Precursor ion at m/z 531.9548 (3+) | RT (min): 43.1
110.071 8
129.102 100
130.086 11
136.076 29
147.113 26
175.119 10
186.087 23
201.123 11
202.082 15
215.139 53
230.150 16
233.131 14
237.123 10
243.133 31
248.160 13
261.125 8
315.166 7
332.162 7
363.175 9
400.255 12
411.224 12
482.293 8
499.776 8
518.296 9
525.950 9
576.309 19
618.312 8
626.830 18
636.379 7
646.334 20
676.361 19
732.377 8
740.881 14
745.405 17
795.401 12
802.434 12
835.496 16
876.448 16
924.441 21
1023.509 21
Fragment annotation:
147.113  y1 +K
248.160  y2 +T
411.224  y3 +Y
795.401  y7
924.441  y8 +E
1023.509  y9 +V
576.309  y10 2+ +K
626.830  y11 2+ +T
676.361  y12 2+ +V
740.881  y13 2+ +E
243.133  b2 +LE
129.102  y1-H2O
130.086  y1-NH3
230.150  y2-H2O
618.312  y11-NH3 2+
732.377  y13-NH3 2+
215.139  a2
525.950  parent-H2O 3+
201.123  int(VT)
136.076  imm(Y)
Plausible peptides:
* LEVTKVEGNNVYTK | 99%
PTMs: none
Theoretical neutral mass: 1592.8410 Da
Share of listed intensity explained: 65%
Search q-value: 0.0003
Neutral mass: 1592.843 Da
Order taken from the database: G8-V11

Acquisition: The sample was digested using trypsin.